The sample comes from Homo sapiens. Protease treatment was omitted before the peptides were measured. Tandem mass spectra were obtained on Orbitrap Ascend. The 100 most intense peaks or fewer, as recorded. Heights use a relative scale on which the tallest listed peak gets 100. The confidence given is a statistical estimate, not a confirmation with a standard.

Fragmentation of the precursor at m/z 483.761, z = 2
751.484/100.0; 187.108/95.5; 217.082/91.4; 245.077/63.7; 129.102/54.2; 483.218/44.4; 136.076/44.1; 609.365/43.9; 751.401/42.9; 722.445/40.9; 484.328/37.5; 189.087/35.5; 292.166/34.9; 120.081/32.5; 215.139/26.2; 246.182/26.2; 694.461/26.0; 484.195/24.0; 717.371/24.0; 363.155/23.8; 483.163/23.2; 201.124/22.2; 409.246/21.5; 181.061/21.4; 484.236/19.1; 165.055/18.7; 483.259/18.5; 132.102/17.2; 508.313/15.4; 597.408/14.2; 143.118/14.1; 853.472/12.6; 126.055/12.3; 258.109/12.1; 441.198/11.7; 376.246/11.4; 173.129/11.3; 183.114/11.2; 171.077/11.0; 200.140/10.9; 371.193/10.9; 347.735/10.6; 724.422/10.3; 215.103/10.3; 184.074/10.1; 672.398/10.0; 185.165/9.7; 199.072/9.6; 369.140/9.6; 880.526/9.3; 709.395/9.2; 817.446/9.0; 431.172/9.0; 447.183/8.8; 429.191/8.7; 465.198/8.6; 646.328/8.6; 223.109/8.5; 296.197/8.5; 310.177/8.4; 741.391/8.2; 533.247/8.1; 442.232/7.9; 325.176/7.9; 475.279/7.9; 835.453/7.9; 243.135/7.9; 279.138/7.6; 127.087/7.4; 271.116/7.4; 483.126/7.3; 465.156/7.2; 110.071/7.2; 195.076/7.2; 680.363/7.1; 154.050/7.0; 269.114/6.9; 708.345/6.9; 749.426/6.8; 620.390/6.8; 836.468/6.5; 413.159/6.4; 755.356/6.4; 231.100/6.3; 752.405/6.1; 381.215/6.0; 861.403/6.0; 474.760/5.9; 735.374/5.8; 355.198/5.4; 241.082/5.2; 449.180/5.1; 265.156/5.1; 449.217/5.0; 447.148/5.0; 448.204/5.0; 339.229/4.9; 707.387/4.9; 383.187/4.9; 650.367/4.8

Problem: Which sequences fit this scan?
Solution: DELTVYKV (prob. 99%)

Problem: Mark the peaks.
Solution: a2 (217.082); b2 (245.077); imm(Y) (136.076); y5 (609.365); y6 (722.445); y2 (246.182); y3 (409.246); y4 (508.313); b4-18 (441.198); parent-18(2+) (474.760)
Likely interfering peptide: SEGPLRPVL/2 at m/z 484.28, with y1 (132.102); y4 (484.328); y5 (597.408); y6 (694.461); y7 (751.484); b8 (836.468); y8 (880.526)